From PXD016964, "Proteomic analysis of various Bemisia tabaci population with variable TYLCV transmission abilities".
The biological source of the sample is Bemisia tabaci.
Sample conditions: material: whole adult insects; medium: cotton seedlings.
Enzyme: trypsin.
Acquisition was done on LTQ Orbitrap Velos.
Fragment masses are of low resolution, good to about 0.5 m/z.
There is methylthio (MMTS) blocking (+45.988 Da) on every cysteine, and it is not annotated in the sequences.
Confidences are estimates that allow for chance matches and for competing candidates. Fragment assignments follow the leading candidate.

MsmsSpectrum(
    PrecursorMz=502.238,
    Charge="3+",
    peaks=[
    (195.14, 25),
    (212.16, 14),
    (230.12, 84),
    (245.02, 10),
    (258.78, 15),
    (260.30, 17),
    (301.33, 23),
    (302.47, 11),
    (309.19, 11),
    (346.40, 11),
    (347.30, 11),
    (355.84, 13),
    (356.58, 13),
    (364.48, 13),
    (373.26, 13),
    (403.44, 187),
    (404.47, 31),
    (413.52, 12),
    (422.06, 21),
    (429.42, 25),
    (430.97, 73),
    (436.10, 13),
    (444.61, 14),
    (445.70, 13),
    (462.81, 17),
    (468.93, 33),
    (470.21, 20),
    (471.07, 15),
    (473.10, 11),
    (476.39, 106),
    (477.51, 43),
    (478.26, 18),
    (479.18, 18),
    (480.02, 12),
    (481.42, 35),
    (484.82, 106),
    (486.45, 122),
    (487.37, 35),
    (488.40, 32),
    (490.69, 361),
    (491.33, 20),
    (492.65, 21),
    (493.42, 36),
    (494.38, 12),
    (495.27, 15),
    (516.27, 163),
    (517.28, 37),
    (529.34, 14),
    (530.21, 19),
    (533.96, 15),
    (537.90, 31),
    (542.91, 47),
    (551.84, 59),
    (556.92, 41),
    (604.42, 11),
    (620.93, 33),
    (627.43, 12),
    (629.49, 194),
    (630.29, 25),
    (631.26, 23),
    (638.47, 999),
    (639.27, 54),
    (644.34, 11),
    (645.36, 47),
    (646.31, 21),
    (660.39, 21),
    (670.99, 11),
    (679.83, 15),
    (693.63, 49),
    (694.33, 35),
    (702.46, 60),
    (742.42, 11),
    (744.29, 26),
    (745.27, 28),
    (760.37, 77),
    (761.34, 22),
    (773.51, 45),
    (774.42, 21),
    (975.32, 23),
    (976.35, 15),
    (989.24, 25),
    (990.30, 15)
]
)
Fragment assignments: 638.47: y11(2+); 629.49: y11-18(2+); 516.27: y5; 486.45: b8-18(2+); 230.12: b2; 760.37: y7; 702.46: y12(2+); 551.84: b9(2+); 645.36: y6; 556.92: y10(2+); 517.28: y5+i; 745.27: b6; 761.34: y7+i; 646.31: y6+i
Leading candidate: TQYHSQDELGQAK
ID confidence: firm
Lower-ranked matches: none
Theoretical neutral mass: 1503.6954 Da
Share of listed intensity explained: 48%
Bonds covered: 7 of 12
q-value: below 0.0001
Species: Bemisia tabaci
Observed mass: 1503.692 Da